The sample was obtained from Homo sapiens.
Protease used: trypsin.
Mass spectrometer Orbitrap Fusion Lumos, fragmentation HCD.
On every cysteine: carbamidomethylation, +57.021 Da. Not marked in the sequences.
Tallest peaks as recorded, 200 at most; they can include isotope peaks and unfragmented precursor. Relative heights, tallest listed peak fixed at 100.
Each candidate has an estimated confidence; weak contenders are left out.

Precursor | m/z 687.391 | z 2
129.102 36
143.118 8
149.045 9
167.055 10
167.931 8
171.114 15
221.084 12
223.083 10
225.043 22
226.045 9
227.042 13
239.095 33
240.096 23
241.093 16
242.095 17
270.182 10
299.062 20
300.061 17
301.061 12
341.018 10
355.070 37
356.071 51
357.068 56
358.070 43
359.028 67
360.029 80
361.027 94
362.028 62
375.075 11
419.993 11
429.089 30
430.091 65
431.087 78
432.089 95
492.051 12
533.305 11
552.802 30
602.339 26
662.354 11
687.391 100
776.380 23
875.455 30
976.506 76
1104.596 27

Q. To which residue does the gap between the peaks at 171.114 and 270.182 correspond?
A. A residue mass of 99.068, that of valine (V), matches the observed gap of 99.068.

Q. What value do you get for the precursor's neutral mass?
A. Take the m/z, subtract 1.00728, multiply what remains by 2, and you get 1372.767 Da.

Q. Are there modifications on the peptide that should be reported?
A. Modifications to report: none.

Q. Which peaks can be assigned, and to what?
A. 687.39: p²⁺ | 976.51: y9 | 552.80: y10²⁺ | 875.46: y8 | 1104.60: y10 | 602.34: y11²⁺ | 776.38: y7 | 171.11: b2 | 662.35: y6 | 533.31: y5 | 270.18: b3 | 143.12: a2

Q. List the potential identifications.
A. VAVKTVNESASLR
Estimated confidence: near certain, 99%

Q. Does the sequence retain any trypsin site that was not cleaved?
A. Yes: after K4 (1 in all).

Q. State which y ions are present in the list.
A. y5, y6, y7, y8, y9, y10 and y11.

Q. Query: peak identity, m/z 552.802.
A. For m/z 552.802, the assignment is y10²⁺: the last 10 residues (KTVNESASLR), charge 2+.

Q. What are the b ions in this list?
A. b2 and b3.